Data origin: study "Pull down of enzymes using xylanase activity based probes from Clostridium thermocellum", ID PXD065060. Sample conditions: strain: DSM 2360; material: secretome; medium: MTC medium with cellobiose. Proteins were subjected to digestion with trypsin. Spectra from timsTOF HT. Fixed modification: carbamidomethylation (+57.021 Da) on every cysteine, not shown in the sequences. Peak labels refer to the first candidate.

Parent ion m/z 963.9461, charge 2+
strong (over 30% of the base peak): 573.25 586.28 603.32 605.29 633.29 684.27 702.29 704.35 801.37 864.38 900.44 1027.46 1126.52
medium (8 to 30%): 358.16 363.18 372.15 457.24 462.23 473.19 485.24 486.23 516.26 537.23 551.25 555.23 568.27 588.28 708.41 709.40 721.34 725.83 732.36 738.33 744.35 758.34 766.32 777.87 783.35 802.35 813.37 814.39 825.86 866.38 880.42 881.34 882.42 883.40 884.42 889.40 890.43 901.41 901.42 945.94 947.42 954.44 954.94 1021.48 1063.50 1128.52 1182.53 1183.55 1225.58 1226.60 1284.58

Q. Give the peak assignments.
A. 358.16 (b3); 363.18 (y3); 372.15 (internal NQE); 555.23 (b5-H2O); 573.25 (b5); 605.29 (y5); 684.27 (b6-H2O); 702.29 (b6); 704.35 (y6); 725.83 (y12-H2O++); 783.35 (b7-H2O); 801.37 (b7); 864.38 (y7); 882.42 (b8-H2O); 883.40 (b8-NH3); 900.44 (b8); 954.94 (prec-H2O++); 1027.46 (y8); 1063.50 (b9); 1126.52 (y9); 1225.58 (y10)

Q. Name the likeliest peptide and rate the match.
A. EIDTNEVVYCVNQESK
Confidence: 99%

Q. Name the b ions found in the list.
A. b3, b5, b6, b7, b8 and b9.

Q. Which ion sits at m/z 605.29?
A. At m/z 605.29 the ion is y5, which denotes the last 5 residues (NQESK), charge 1+.

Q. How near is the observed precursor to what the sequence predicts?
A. Computed m/z 963.9411, giving +5.2 ppm error.

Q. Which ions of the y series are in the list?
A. y3, y5, y6, y7, y8, y9 and y10.